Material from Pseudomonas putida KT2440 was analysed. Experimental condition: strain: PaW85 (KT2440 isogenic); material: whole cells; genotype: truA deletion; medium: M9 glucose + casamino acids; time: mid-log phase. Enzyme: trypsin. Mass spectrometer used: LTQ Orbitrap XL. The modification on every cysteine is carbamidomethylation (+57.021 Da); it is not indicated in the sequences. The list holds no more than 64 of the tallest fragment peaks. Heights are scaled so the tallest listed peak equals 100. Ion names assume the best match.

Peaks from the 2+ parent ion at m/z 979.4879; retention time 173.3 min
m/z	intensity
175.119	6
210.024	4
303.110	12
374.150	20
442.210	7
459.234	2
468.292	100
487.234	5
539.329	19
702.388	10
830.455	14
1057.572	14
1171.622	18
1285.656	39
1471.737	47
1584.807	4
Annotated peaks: 175.119 y(1), 468.292 y(4), 539.329 y(5), 702.388 y(6), 830.455 y(7), 1057.572 y(10), 1171.622 y(11), 1285.656 y(12), 1471.737 y(13), 1584.807 y(14), 303.110 b(3), 374.150 b(4), 487.234 b(5), 459.234 a(5)
Ranked matches:
#1 GMNALWNNGGIQYAPPVR - almost certain, 99%
Modifications: none | Explained intensity: 97% | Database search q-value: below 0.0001 | Protein match: Amino-acid ABC transporter-binding protein YhdW (yhdW, Q88NB5) | Location: 325-342 | Order not fixed by the main ion series: G1-N3, G9-I11, P15-V17